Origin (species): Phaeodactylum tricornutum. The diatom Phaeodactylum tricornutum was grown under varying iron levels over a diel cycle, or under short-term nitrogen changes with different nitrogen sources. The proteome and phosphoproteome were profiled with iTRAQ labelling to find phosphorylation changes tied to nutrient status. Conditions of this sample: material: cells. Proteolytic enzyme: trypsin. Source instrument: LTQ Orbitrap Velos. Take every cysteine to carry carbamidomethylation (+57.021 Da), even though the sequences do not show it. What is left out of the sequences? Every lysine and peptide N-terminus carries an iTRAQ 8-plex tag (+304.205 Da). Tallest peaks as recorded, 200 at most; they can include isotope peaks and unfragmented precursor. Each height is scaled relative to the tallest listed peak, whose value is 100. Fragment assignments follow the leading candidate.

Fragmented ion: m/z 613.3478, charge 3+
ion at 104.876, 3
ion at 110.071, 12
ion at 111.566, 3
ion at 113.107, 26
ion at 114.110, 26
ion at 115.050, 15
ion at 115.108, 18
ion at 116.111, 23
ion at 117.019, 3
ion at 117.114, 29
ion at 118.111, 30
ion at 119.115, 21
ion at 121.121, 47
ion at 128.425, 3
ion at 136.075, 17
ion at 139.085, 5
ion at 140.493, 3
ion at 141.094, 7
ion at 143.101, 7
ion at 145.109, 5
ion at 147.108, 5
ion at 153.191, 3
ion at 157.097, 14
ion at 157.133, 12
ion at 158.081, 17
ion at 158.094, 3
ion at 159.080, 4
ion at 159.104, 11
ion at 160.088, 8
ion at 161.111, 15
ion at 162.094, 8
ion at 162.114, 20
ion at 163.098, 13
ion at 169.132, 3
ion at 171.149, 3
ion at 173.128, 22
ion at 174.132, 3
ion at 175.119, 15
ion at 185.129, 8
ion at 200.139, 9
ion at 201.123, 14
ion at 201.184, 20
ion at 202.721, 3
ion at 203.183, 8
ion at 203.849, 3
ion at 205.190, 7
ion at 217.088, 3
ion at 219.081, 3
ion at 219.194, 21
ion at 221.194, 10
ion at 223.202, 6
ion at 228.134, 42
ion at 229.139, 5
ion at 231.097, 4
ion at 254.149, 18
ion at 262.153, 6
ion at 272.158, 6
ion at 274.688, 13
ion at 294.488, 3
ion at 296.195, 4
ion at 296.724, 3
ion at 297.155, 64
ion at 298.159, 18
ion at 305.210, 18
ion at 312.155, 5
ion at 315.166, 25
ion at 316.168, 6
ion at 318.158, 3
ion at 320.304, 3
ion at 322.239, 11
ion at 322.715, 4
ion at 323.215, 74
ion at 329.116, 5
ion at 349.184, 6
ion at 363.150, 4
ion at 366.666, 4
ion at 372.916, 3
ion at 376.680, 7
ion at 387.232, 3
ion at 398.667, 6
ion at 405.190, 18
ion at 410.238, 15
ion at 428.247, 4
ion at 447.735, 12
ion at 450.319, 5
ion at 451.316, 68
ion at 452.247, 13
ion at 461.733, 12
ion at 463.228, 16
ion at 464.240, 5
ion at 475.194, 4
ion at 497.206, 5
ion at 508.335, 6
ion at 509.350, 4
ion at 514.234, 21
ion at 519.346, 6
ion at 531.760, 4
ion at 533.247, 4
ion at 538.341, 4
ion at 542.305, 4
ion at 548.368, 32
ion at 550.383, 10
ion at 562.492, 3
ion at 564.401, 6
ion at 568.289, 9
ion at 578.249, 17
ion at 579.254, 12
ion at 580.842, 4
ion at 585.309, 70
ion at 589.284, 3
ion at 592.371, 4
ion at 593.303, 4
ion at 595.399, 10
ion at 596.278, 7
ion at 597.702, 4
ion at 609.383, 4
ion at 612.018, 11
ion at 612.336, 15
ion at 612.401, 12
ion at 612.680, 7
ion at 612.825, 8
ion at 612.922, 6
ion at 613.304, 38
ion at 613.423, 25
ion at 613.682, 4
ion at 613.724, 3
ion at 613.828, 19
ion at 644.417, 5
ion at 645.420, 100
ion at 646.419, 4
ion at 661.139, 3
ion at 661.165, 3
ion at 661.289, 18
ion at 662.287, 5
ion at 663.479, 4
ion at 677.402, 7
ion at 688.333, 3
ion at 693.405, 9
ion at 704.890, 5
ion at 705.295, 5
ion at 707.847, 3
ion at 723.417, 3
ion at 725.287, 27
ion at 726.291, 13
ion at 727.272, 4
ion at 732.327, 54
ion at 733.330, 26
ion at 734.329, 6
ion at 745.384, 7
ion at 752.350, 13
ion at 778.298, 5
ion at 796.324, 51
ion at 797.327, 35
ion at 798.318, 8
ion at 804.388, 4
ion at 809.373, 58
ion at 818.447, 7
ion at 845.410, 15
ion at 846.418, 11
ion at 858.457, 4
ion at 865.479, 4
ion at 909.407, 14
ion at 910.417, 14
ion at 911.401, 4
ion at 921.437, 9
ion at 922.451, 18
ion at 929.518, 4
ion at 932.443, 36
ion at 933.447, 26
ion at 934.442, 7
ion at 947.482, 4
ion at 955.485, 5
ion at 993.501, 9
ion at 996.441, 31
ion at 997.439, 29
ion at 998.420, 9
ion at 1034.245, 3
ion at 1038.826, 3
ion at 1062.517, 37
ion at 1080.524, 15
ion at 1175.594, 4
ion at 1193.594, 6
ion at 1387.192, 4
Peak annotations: y1+ = 451.316, y2+ = 548.368, y2++ = 274.688, y3+ = 645.420, y3++ = 323.215, b1+ = 452.247, b4+ = 752.350, b5+ = 809.373, b6+ = 922.451, b7+ = 993.501, b8+ = 1080.524, b6-CH4SO+ = 858.457, b8-H2O+ = 1062.517, b9-H2O+ = 1175.594, IAS-H2O internal = 254.149, IAS internal = 272.158, intact tag = 305.210, reporter = 113.107, reporter = 114.110, reporter = 115.108, reporter = 116.111, reporter = 117.114, reporter = 118.111, reporter = 119.115, reporter = 121.121, y3+ isotope = 646.419
Rank 1: M[Oxidation]GNEGIASLPPK
Confidence: confident, 99%
Chemical formula: C66[13C]14H136N20[15N]2O24S
Mass error: -0.7 ppm
Bonds covered: 9 of 11
Neutral mass: 1837.022 Da
Residues whose order the peaks leave open: G2-E4